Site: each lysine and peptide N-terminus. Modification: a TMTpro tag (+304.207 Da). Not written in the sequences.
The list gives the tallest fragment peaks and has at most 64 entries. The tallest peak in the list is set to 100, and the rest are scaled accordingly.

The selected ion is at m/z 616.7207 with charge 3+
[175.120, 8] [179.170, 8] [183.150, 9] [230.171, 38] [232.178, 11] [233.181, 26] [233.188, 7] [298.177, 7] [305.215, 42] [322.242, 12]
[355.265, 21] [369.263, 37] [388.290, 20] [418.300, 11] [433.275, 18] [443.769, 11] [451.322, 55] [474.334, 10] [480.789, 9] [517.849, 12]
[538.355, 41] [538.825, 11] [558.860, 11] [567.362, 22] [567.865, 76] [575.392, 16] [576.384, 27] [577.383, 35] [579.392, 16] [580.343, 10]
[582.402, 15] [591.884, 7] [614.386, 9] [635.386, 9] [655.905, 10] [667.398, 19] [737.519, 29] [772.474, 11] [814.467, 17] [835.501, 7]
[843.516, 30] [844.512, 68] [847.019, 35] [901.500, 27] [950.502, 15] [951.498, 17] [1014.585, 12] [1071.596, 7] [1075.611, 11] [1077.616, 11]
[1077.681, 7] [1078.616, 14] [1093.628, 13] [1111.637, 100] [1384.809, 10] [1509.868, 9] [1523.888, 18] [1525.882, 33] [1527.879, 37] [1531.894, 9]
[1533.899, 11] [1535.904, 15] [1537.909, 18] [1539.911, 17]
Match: KPLSFESK (confidence 0.99)
Mods: only the fixed ones; Chemical formula: C67[13C]21H145N13[15N]6O22; Precursor mass error: +3.5 ppm; Intensity explained: 33%; Backbone bonds with an ion: 7 of 7; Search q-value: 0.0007; Organism: Mus musculus; Order taken from the database: none
Matched peaks: 298.177 PLS internal, 305.215 cleaved tag, 369.263 b1++, 451.322 y1, 474.334 b3++, 517.849 b4++, 538.355 y2, 655.905 b6++, 667.398 y3, 737.519 b1, 814.467 y4, 901.500 y5, 1014.585 y6, 1093.628 y7-H2O, 1111.637 y7

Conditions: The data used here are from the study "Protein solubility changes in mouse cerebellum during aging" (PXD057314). Sample: Mus musculus. Sample conditions: run type: fraction series; material: cerebellum; fraction: 30. The protease used was trypsin. Spectra were recorded on Orbitrap Exploris 480 using HCD fragmentation.